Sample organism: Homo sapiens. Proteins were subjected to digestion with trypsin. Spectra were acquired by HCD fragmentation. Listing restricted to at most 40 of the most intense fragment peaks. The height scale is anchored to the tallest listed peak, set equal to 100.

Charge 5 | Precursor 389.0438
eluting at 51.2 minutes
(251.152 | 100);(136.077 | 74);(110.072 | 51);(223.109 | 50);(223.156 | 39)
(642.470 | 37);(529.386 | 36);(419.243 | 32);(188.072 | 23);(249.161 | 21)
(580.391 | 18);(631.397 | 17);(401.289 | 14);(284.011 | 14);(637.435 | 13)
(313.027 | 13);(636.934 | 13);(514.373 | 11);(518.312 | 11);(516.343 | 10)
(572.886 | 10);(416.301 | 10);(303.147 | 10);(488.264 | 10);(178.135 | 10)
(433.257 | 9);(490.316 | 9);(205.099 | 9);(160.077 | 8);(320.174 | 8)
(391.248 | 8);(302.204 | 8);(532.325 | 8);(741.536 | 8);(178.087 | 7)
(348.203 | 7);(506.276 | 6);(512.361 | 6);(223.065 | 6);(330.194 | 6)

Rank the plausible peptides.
{"HLPASYLYRVVLLRLK": "99%"}

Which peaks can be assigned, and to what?
- immonium H, 110.072
- immonium Y, 136.077
- a2, 223.156
- b2, 251.152
- int. YR, 320.174
- b3-H2O, 330.194
- b3, 348.203
- a4, 391.248
- y3, 416.301
- b4, 419.243
- int. LYR, 433.257
- b5-H2O, 488.264
- b5, 506.276
- y4-NH3, 512.361
- int. YRVV, 518.312
- y4, 529.386
- int. LYRV, 532.325
- y9++, 580.391
- y10++, 636.934
- y10++ M+1, 637.435
- y5, 642.470
- y6, 741.536

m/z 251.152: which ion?
m/z 251.152 is due to b2, that is, the first 2 residues (HL), charge 1+.

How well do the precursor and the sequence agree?
Using the theoretical m/z of 389.0418, one obtains an error of +5.3 ppm.

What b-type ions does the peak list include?
b2, b3, b4 and b5.

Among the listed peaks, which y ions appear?
y3, y4, y5, y6, y9 and y10.